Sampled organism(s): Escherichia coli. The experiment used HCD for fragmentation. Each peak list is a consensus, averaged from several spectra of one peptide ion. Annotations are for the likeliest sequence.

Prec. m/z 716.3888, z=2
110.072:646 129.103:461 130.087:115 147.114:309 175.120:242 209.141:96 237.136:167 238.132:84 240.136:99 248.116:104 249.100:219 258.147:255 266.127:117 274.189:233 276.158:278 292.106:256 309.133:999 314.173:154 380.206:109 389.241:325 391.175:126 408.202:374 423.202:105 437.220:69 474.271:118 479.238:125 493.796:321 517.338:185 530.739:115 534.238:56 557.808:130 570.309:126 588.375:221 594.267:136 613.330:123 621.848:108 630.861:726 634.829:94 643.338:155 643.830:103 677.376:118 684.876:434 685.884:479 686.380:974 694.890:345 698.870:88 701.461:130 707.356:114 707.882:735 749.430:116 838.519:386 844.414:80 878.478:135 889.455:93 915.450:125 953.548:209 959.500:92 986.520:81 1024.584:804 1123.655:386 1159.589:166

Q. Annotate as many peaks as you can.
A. 147.114 is y1+ +K, 276.158 is y2+ +E, 389.241 is y3+ +L, 517.338 is y4+ +K, 588.375 is y5+ +A, 701.461 is y6+ +L, 838.519 is y7+ +H, 953.548 is y8+ +D, 1024.584 is y9+ +A, 1123.655 is y10+ +V, 630.861 is y11++ +H, 309.133 is b2+ +(carb)-QH, 408.202 is b3+ +V, 479.238 is b4+ +A, 594.267 is b5+ +D, 844.414 is b7+ +HL, 915.450 is b8+ +A, 643.338 is b11++ +KLE, 129.103 is y1-H2O+, 130.087 is y1-NH3+, 258.147 is y2-H2O+, 292.106 is b2-NH3+, 391.175 is b3-NH3+, 570.309 is b10-NH3++, 634.829 is b11-NH3++, 380.206 is a3+, 707.882 is precursor-NH3++, 209.141 is int. HV-CO, 237.136 is int. HV, 423.202 is int. HVAD, 437.220 is int. ADHL, 110.072 is imm(H), 643.830 is b11++ iso1

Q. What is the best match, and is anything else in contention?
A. (carb)-QHVADHLAKLEK
Confidence: 99%
Alternative assignments: -

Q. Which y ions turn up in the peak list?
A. y1, y2, y3, y4, y5, y6, y7, y8, y9, y10 and y11.

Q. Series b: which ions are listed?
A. b2, b3, b4, b5, b7, b8 and b11.

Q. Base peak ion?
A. Peak at m/z 309.133, assigned b2+: the first 2 residues (QH), charge 1+.